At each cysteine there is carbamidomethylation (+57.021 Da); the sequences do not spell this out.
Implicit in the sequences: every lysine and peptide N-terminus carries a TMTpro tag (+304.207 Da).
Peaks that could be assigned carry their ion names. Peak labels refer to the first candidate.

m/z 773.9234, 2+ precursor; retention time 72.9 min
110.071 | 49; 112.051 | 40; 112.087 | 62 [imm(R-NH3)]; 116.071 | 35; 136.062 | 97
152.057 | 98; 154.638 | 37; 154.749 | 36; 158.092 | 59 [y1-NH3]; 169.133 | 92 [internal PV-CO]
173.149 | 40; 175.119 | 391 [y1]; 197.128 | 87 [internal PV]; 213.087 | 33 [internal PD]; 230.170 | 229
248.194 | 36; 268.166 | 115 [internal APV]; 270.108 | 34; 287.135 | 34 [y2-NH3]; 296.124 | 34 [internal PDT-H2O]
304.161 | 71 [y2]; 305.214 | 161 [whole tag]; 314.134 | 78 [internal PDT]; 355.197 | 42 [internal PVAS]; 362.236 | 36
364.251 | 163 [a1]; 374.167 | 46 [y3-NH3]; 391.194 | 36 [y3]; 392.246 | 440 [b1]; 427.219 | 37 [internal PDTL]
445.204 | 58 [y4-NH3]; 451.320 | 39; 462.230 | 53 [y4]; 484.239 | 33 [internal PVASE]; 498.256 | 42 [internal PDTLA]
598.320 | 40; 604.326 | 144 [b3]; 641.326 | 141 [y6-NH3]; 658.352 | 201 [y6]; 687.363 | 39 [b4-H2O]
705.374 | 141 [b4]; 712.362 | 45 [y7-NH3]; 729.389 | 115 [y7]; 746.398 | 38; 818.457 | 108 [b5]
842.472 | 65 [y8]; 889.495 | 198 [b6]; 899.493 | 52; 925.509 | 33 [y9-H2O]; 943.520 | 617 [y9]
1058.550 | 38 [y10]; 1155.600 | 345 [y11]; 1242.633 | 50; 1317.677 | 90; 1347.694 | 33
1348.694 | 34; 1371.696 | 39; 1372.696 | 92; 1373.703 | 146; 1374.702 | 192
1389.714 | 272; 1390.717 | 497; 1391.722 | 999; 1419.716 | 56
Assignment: SPDTLAPVASER (0.99)
Modified residues: only the fixed ones
Chemical formula: C60[13C]7H112N16[15N]2O23
Mass error: -0.1 ppm
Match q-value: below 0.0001
Observed mass: 1545.832 Da

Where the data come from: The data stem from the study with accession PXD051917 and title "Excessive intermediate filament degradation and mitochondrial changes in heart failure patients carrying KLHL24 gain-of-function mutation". The sample analysed here came from Homo sapiens. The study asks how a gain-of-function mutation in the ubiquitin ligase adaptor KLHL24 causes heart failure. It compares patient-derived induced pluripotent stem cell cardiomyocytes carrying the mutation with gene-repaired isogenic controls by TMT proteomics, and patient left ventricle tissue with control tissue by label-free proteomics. The protease here was trypsin. Fragmentation was carried out by HCD, with Orbitrap Exploris 480 as the instrument.